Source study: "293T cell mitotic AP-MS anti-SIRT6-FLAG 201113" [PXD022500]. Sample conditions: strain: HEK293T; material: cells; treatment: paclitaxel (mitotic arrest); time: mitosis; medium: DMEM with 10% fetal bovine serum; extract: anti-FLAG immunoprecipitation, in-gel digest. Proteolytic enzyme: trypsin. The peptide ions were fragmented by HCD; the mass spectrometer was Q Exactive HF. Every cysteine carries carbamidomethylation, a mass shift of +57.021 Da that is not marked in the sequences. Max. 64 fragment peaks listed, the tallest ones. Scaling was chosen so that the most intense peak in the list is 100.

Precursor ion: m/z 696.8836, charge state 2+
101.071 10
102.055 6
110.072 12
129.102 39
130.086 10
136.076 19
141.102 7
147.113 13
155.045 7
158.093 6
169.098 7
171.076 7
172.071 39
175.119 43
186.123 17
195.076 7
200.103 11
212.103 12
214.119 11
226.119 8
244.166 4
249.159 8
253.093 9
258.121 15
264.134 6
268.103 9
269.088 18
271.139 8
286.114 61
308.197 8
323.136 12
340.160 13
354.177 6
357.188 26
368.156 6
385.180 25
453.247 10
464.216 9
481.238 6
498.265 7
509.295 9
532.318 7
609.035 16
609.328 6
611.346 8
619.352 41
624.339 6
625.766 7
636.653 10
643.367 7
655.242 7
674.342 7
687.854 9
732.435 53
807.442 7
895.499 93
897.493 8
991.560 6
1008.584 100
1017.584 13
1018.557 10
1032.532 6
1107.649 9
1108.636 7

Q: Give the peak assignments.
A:
175.119,y1
532.318,y4
619.352,y5
732.435,y6
895.499,y7
1008.584,y8
1107.649,y9
611.346,y10++
172.071,b2
286.114,b3
385.180,b4
498.265,b5
158.093,y1-NH3
991.560,y8-NH3
155.045,b2-NH3
268.103,b3-H2O
269.088,b3-NH3
368.156,b4-NH3
481.238,b5-NH3
258.121,a3
357.188,a4
186.123,int NV-CO
214.119,int NV
101.071,Q immonium
136.076,Y immonium

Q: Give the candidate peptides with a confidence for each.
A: GNNVLYISTQKR
Posterior probability: 99%

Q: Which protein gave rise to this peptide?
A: U6 snRNA-associated Sm-like protein LSm6 (LSM6, P62312), residues 67 to 78.

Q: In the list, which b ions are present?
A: b2, b3, b4 and b5.

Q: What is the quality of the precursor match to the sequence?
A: The m/z should be 696.8833 in theory, so the error is +0.4 ppm.

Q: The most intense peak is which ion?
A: m/z 1008.584 corresponds to y8, i.e. the last 8 residues (LYISTQKR), charge 1+.